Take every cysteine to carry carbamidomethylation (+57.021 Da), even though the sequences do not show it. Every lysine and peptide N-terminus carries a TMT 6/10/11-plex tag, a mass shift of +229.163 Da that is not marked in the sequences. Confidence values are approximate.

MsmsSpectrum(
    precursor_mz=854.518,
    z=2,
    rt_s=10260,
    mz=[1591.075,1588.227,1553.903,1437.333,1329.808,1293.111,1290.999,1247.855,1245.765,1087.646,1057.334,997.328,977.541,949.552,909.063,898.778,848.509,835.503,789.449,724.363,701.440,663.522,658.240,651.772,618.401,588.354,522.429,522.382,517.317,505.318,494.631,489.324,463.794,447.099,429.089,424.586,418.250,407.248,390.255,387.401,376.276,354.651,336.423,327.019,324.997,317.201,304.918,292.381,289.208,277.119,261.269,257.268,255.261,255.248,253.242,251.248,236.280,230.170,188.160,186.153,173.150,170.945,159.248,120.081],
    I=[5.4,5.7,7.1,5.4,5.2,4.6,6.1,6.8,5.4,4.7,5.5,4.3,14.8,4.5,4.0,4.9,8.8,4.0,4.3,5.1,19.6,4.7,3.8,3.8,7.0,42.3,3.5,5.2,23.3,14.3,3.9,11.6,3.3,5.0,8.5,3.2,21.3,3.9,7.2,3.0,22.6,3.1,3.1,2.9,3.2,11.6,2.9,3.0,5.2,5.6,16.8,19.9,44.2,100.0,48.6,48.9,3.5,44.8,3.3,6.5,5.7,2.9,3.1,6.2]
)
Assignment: STVAIFEILEK (almost certain, 99%)
Intensity explained: 36%
Bonds covered: 10 of 10
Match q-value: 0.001
From protein: PurE domain-containing protein (A0A3Q2CUQ0)
Position in protein: 770-780
Neutral mass: 1707.021 Da
Order taken from the database: none
Annotation: tag ion (230.170) | b4+ (588.354) | b3+ (517.317) | y1+ (376.276) | b2+ (418.250) | b5+ (701.440) | b7+ (977.541) | y2+ (505.318) | b1+ (317.201) | a3+ (489.324) | b6+ (848.509) | a2+ (390.255) | y3+ (618.401) | imm F (120.081) | a1+ (289.208) | a7+ (949.552)

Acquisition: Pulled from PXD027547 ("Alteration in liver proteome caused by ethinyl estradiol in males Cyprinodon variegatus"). Sample source (organism): Cyprinodon variegatus. Sample conditions: run type: fraction series; material: liver; sex: male; TMT mix: 5 ethinyl estradiol 100 ng/L pools and 5 solvent control (DMSO) pools; time: 7 days exposure. The sample was digested using trypsin. The instrument was LTQ Orbitrap Elite.